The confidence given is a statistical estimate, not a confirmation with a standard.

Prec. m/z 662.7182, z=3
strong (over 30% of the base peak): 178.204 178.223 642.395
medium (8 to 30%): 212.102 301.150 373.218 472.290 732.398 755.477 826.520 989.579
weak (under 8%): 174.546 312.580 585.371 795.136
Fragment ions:
y3 +PTR 373.22
y4 +V 472.29
y5 +L 585.37
y6 +G 642.40
y7 +L 755.48
y8 +A 826.52
y9 +Y 989.58
b4 301.15
b3-H2O 212.10
Best hit: ASAALLDK(+114.04)LYALGLVPTR 90%
Modifications: a diglycine remnant of ubiquitin on K8
Elemental formula: C90H152N24O26
Explained intensity: 46%
Backbone bonds with an ion: 8 of 17
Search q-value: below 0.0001
Observed mass: 1985.133 Da

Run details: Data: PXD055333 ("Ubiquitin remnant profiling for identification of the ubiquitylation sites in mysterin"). Source species: Homo sapiens. Conditions of this sample: strain: HEK293T; material: cells; genotype: mysterin RING finger and ATPase mutant (H4014N/K2426A/K2775A) overexpression; extract: K-ε-GG ubiquitin remnant peptide enrichment. The digesting enzyme was trypsin. Spectra were recorded on Orbitrap Fusion Lumos using HCD fragmentation.